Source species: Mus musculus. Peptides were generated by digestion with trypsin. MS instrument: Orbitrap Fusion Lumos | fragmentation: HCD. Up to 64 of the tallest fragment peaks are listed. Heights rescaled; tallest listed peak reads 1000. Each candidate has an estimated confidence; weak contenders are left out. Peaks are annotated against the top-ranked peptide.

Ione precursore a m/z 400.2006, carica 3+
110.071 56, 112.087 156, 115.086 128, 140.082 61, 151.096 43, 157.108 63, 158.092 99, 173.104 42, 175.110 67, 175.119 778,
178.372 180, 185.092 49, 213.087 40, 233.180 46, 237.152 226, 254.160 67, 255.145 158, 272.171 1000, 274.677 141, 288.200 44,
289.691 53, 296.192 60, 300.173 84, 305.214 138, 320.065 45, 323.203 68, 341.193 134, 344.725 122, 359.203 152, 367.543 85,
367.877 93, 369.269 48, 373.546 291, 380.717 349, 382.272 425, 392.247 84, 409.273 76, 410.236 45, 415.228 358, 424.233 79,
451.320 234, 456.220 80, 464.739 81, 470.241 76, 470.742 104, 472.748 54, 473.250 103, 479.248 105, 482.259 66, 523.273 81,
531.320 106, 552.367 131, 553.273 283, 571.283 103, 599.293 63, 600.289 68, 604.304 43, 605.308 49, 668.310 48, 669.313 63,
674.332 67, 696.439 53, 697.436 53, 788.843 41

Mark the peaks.
m/z 112.087: immonium R-NH3
m/z 157.108: y1-H2O
m/z 158.092: y1-NH3
m/z 175.119: y1
m/z 185.092: int(PD-CO)
m/z 213.087: int(PD)
m/z 254.160: y2-H2O
m/z 255.145: y2-NH3
m/z 272.171: y2
m/z 274.677: b2^2
m/z 305.214: intact tag
m/z 323.203: b3^2
m/z 341.193: y3-H3PO4
m/z 367.543: precursor-H3PO4^3
m/z 367.877: precursor-H3PO4^3+i
m/z 380.717: b4^2
m/z 392.247: b1
m/z 415.228: b5-H3PO4^2
m/z 456.220: y4-H3PO4
m/z 531.320: b2-NH3
m/z 553.273: y5-H3PO4

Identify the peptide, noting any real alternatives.
- [TMTpro]-SRPDS[Phospho]PR | very strong

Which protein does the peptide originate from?
Nipped-B-like protein (Nipbl, Q6KCD5), residues 885 to 891 (shared; other genes: 1).

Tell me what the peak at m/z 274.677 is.
The ion b2^2 gives the peak at m/z 274.677; it corresponds to the first 2 residues (SR), charge 2+.